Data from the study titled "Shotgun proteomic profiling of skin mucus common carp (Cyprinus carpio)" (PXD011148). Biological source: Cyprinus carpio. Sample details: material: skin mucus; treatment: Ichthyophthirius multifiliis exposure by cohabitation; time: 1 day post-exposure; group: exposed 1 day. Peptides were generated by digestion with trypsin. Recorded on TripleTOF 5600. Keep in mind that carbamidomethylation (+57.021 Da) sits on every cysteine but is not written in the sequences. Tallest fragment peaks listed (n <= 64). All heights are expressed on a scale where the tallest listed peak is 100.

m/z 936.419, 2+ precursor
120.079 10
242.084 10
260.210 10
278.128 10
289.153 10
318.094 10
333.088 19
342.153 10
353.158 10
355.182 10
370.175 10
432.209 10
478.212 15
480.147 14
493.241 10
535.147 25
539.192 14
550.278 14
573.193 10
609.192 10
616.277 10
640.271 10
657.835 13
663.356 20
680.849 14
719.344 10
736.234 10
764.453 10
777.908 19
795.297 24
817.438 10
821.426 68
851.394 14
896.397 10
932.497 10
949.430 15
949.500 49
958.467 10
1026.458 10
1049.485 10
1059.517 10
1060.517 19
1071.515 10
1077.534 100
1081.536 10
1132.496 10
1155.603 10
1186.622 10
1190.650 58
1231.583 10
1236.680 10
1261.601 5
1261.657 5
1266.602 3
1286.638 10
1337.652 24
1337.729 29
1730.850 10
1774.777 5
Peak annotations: y4 550.278; y5 +L 663.356; y7 +GT 821.426; y8 +Q 949.500; y9 +Q 1077.534; y10 +I 1190.650; b3 +DSD 318.094; b5 +GC 535.147; b7 +FI 795.297; y9-H2O 1059.517; y9-NH3 1060.517; internal DGC 333.088; internal GCFI 478.212; imm F 120.079
Candidate: DSDGCFIQQGTLFNNR [very strong]
Elemental formula: C78H118N24O28S; Explained intensity: 48%; Bonds covered: 8 of 15; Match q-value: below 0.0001; Residues whose order the peaks leave open: D1-D3, G4-C5, G10-T11, F13-R16